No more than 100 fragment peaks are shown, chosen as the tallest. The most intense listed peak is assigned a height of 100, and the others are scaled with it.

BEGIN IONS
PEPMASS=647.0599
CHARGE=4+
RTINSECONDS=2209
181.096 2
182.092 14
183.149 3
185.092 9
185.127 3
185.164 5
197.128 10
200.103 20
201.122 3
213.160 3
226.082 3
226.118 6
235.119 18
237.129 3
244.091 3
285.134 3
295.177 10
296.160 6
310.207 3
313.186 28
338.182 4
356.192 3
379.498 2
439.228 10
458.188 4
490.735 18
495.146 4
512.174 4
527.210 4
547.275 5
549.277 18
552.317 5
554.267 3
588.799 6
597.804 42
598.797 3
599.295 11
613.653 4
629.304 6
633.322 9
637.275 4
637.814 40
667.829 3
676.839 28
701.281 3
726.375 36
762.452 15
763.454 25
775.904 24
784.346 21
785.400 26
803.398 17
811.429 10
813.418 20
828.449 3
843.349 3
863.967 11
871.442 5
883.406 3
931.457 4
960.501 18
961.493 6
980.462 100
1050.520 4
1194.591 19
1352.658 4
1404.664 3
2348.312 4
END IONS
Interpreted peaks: 599.295 [y5], 813.418 [y7], 960.501 [y8], 549.277 [y9++], 1194.591 [y10], 597.804 [y10++], 633.322 [y11++], 1352.658 [y12], 676.839 [y12++], 726.375 [y13++], 775.904 [y14++], 811.429 [y15++], 588.799 [y10-H2O++], 667.829 [y12-H2O++], 244.091 [b3-H2O], 701.281 [b8-H2O], 458.188 [int. PSASD]
Best match: SSSPSASDSSAAVVSAPHFTLTGHER [90%]
Mods: none | Formula: C108H169N33O41 | Monoisotopic mass: 2584.2154 Da | Error: -1.9 ppm | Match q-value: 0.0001 | From protein: Beta'-coat protein (TGGT1_235020, S7UVW7) | Taxon: Toxoplasma gondii | Neutral mass: 2584.210 Da
Probable co-eluting peptide: QAIPVFGC[Carbamidomethyl]GSTR [z=2] - 200.103 [b2], 313.186 [b3], 637.275 [y6], 784.346 [y7], 883.406 [y8], 980.462 [y9]

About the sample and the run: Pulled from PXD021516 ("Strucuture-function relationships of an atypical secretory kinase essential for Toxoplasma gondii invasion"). Material from Toxoplasma gondii GT1 was analysed. The protein sample was treated with trypsin for digestion. Mass spectrometer: Q Exactive Plus.